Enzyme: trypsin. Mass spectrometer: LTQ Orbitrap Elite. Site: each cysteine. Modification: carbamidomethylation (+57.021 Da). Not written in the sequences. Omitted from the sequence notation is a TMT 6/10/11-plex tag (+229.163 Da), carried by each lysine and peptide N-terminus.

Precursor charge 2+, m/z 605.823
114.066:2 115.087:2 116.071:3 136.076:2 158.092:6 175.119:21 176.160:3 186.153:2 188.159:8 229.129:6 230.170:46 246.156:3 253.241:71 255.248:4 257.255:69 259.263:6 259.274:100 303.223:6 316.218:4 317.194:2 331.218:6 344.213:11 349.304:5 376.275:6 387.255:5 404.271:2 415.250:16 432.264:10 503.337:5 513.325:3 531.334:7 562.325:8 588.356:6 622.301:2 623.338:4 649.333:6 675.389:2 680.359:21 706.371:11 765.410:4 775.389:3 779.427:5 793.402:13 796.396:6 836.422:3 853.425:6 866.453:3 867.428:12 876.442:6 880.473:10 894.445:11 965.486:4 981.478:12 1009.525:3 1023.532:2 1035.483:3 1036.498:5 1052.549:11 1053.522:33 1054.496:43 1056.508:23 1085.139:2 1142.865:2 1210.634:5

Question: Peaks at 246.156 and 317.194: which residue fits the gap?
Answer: The gap comes to 71.038. The residue that fits is alanine (A), residue mass 71.037.

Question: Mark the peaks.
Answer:
m/z 158.09: y1-NH3
m/z 175.12: y1
m/z 229.13: y2-NH3
m/z 230.17: whole tag
m/z 246.16: y2
m/z 316.22: a1
m/z 317.19: y3
m/z 344.21: b1
m/z 387.26: a2
m/z 415.25: b2
m/z 562.33: b3
m/z 649.33: y7
m/z 706.37: b5
m/z 765.41: a6
m/z 775.39: b6-H2O
m/z 793.40: b6
m/z 796.40: y8
m/z 866.45: a7
m/z 867.43: y9
m/z 876.44: b7-H2O
m/z 894.45: b7
m/z 965.49: b8
m/z 1210.63: p

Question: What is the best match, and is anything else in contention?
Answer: NAFSGSTAAR (near certain, 99%)

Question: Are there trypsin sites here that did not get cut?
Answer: No, none.

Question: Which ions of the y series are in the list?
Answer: y1, y2, y3, y7, y8 and y9.

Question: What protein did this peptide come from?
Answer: Nucleolin (MGAL_10B047439, A0A8B6EPX2), residues 441 to 450.

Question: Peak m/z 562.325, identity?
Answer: Assignment for m/z 562.325: b3, i.e. the first 3 residues (NAF), charge 1+.